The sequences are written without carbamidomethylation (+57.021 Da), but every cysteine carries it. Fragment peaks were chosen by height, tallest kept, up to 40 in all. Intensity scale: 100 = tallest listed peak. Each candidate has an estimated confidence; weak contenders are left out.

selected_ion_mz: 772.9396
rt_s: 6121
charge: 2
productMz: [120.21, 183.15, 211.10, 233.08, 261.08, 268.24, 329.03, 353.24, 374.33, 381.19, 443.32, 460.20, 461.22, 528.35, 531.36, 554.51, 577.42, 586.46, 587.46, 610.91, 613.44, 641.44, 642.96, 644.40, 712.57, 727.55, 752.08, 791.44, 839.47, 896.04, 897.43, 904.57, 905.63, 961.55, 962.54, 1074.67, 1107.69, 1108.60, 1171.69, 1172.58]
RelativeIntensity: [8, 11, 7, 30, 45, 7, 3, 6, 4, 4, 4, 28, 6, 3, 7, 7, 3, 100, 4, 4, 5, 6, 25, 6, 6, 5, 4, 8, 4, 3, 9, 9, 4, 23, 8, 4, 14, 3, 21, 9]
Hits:
1. FLLPLGLM(ox)LAPGMR (very strong)
PTMs: oxidation on M8; Elemental formula: C72H121N17O16S2; Matched intensity: 74%; Bond coverage: 9 of 13; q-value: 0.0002
Fragment matches: [(233.08, "a2"), (261.08, "b2"), (374.33, "b3"), (460.20, "y4"), (461.22, "y4 isotope"), (531.36, "y5"), (586.46, "y11++"), (613.44, "a6"), (641.44, "b6"), (642.96, "y12++"), (644.40, "y6"), (791.44, "y7"), (904.57, "y8"), (905.63, "y8 isotope"), (961.55, "y9"), (962.54, "y9 isotope"), (1074.67, "y10"), (1171.69, "y11"), (1172.58, "y11 isotope")]

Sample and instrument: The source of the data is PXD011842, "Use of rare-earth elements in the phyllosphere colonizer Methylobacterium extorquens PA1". organism=Methylorubrum extorquens PA1. Conditions of this sample: strain: PA1; material: bacterial cells. Digest: trypsin. Acquired on Orbitrap Fusion with HCD. The fragment scans are low resolution (about ±0.5 m/z).